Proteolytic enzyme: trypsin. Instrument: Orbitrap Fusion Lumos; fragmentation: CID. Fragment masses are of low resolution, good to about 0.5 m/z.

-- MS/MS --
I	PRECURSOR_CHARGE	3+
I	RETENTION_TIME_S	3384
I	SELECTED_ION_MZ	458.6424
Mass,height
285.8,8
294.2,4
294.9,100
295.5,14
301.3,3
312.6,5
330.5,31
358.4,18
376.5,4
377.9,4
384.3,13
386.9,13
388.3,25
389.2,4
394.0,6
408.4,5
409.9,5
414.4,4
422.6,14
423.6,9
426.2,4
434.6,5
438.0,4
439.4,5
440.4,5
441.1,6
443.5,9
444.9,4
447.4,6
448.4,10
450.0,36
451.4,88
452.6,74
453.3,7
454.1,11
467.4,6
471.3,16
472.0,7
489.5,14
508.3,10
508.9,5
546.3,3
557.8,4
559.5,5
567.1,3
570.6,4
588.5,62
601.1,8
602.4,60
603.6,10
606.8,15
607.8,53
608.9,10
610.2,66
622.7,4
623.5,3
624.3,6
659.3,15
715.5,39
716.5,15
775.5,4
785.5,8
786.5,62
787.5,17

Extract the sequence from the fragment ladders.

Precursor neutral mass is 1372.905 Da (m/z 458.6424, charge state 3+).

Here is the y series, read from the C-terminus and starting from water plus a proton (19.018):
y1 451.4: +432.4 = K(+304.21)
y2 588.5: +137.1 = H
y3 659.3: +70.8 = A
Last y ion to whole peptide (MH+): 714.6 = unidentified residues

b series | from N-terminus | start H+ (1.007):
b2 489.5: +488.5 = tentatively A + L/I, or P + S, after taking off the terminal +304.21, order unknown
b3 602.4: +112.9 = L/I
b4 715.5: +113.1 = L/I
b5 786.5: +71.0 = A
(MH+ - H2O) less the final b ion: 569.4 = tentatively H + K(+304.21), order unknown

These singly charged ions give only part of the sequence: [488.5]LLAHK[+304.2071]. Any L could be I.

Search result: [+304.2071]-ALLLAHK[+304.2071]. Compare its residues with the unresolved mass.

Gap 488.5 -> [+304.2071]-AL (488.328)
Total: 1372.905 Da calculated, 1372.905 Da from the precursor.

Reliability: 0.99
Peak identities: 451.4 y1, 588.5 y2, 294.9 y2++, 659.3 y3, 386.9 y4++, 443.5 y5++, 489.5 b2, 602.4 b3, 715.5 b4, 358.4 b4++, 786.5 b5, 471.3 b2-H2O, 603.6 b3 iso1, 716.5 b4 iso1, 787.5 b5 iso1